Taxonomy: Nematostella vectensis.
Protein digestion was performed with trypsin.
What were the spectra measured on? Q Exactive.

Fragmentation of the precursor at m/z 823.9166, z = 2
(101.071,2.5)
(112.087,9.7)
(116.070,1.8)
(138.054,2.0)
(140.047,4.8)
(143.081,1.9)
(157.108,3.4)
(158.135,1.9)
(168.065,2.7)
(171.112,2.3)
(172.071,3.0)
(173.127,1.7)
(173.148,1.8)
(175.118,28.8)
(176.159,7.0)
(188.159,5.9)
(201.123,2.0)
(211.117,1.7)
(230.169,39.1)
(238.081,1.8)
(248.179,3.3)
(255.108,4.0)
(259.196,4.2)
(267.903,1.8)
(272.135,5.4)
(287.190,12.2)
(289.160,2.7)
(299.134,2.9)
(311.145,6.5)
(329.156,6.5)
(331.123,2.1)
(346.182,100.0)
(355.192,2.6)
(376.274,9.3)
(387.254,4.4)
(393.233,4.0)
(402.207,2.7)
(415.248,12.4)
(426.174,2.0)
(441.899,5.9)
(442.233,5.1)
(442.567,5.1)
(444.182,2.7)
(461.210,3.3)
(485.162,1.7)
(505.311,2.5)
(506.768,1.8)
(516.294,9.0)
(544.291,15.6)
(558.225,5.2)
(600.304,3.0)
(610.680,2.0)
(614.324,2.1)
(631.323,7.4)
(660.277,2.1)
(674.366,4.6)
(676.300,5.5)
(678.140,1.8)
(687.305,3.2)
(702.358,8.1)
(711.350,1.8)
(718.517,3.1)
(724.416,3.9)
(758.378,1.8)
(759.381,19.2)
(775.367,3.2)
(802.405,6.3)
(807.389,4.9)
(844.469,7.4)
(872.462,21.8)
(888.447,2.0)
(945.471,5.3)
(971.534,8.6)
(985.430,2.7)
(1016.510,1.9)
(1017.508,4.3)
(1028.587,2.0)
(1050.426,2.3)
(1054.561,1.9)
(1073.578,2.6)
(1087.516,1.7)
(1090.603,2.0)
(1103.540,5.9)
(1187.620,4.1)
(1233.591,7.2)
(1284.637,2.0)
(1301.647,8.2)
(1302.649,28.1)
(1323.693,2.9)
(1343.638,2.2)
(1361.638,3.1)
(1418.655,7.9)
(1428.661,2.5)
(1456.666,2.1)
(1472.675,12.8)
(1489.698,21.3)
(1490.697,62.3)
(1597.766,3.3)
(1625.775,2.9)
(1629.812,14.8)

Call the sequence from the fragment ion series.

The precursor sits at m/z 823.9166 with charge 2+, so the neutral mass is 1645.819 Da.

y ladder from the C-terminus, baseline water + proton = 19.018:
y1 175.118: +156.100 = R
y2 289.160: +114.042 = N
y3 346.182: +57.022 = G
y4 461.210: +115.028 = D
y6 676.300: +215.090 = a gap that could be N + T, or Q + S
y7 775.367: +99.067 = V
y8 888.447: +113.080 = L/I
y9 945.471: +57.024 = G
y10 1016.510: +71.039 = A
y11 1103.540: +87.030 = S
From the last y ion to the whole peptide (MH+): 543.29 = a gap that could be Q + W, after taking off the terminal +229.16

b ions: N-terminus first, starting mass one proton (1.007):
b1 287.190: +286.183 = G with the terminal +229.16
b2 415.248: +128.058 = Q
b3 544.291: +129.043 = E
b4 631.323: +87.032 = S
b5 702.358: +71.035 = A
b6 759.381: +57.023 = G
b7 872.462: +113.081 = L/I
b8 971.534: +99.072 = V
b ion 1301.647: +330.113 = a gap, left open
Step from the last b ion to MH+ less water: 327.17 = a gap, left open

Partial sequence: [TMT6plex]-GQESAGLV<gap 215.090>DGNR. Leu and Ile weigh the same, so both are written L.

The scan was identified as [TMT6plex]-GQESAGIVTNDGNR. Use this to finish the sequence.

The gap of 215.090 is TN, calculated 215.091.
The peptide's calculated mass is 1645.822 Da.

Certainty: 99%
Peaks accounted for:
- y(1), 175.118
- y(2), 289.160
- y(3), 346.182
- y(4), 461.210
- y(6), 676.300
- y(7), 775.367
- y(8), 888.447
- y(9), 945.471
- y(10), 1016.510
- y(11), 1103.540
- b(1), 287.190
- b(2), 415.248
- b(3), 544.291
- b(4), 631.323
- b(5), 702.358
- b(6), 759.381
- b(7), 872.462
- b(8), 971.534
- b(11), 1301.647
- y(1)-H2O, 157.108
- y(2)-NH3, 272.135
- y(3)-NH3, 329.156
- y(4)-NH3, 444.182
- y(5)-NH3, 558.225
- b(9)-H2O, 1054.561
- a(1), 259.196
- a(2), 387.254
- a(3), 516.294
- a(5), 674.366
- a(7), 844.469
- int(GI), 171.112
- int(GN), 172.071
- int(VT-CO), 173.127
- int(VT), 201.123
- int(TND), 331.123
- Imm-Q, 101.071
- Imm-R-NH3, 112.087
- intact tag, 230.169